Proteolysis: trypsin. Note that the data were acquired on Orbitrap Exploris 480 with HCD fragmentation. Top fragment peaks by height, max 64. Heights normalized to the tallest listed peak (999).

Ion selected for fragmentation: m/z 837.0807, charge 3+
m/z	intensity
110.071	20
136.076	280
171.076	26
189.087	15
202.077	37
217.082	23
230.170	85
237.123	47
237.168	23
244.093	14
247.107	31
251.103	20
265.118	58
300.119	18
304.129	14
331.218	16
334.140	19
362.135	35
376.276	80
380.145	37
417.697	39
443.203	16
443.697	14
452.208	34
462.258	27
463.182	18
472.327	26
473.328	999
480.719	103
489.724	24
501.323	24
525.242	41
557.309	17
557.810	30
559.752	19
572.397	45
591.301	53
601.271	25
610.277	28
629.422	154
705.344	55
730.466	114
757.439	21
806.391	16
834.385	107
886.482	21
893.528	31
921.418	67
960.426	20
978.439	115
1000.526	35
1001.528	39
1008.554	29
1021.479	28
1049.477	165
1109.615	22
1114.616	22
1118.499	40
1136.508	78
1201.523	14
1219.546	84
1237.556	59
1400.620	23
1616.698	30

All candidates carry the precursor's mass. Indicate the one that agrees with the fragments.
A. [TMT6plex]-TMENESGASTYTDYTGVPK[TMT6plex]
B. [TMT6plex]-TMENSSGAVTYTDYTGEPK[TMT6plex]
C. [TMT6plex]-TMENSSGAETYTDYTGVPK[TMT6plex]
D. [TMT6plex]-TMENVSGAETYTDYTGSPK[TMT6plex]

A fits best. Matches (b and y ions) = 20 for A, 7 for B, 17 for C and 7 for D.

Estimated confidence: high, 99%
Assignments:
m/z 473.328: y2
m/z 136.076: imm(Y)
m/z 1049.477: b8
m/z 629.422: y4
m/z 978.439: b7
m/z 730.466: y5
m/z 834.385: b5
m/z 230.170: whole tag
m/z 1219.546: b10-H2O
m/z 376.276: y1
m/z 1136.508: b9
m/z 921.418: b6
m/z 1237.556: b10
m/z 265.118: internal TY
m/z 705.344: b4
m/z 591.301: b3
m/z 237.123: internal TY-CO
m/z 572.397: y3
m/z 1118.499: b9-H2O
m/z 380.145: internal YTD
m/z 362.135: internal YTD-H2O
m/z 893.528: y6
m/z 247.107: internal TY-H2O
m/z 1616.698: b13
m/z 1008.554: y7
m/z 1021.479: a8
m/z 462.258: b2
m/z 171.076: internal ST-H2O
m/z 1400.620: b11
m/z 237.168: y2++
m/z 217.082: internal ES
m/z 960.426: b7-H2O
m/z 806.391: a5
m/z 331.218: b1
m/z 189.087: internal ST
m/z 244.093: internal EN